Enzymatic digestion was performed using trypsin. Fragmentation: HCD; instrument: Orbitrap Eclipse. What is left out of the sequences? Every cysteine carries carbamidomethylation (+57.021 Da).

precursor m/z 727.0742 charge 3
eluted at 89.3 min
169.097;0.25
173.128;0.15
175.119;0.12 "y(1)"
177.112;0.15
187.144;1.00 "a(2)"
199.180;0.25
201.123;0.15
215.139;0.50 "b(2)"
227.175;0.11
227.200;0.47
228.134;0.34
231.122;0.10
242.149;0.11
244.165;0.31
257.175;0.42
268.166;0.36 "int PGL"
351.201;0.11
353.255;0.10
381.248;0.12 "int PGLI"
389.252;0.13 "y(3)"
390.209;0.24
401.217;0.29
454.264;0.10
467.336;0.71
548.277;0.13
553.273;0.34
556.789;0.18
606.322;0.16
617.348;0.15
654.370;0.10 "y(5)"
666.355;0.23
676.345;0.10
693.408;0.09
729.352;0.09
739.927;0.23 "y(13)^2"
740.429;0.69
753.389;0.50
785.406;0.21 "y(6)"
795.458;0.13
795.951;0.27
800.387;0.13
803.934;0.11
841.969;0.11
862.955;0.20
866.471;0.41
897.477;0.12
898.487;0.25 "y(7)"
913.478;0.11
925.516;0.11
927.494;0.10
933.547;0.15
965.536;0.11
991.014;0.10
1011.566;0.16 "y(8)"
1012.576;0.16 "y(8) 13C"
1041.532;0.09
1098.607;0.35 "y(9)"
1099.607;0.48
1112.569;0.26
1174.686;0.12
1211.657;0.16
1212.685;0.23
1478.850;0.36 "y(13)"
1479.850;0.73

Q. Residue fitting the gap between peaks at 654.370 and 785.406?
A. The interval measures 131.036 and matches methionine (M), residue mass 131.040.

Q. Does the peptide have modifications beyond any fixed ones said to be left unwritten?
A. No modification to report.

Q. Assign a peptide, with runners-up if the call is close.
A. TIINMQPGLISLIMQHLTR, secure, 99%

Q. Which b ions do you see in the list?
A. b2.

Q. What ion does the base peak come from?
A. m/z 187.144 represents a(2), namely the first 2 residues (TI), charge 1+, minus CO.

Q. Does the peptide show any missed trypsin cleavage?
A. There are none.

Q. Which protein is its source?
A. Dual E2 ubiquitin-conjugating enzyme/E3 ubiquitin-protein ligase BIRC6 (Bruce, A0A0B4KG50), residues 3147 to 3165.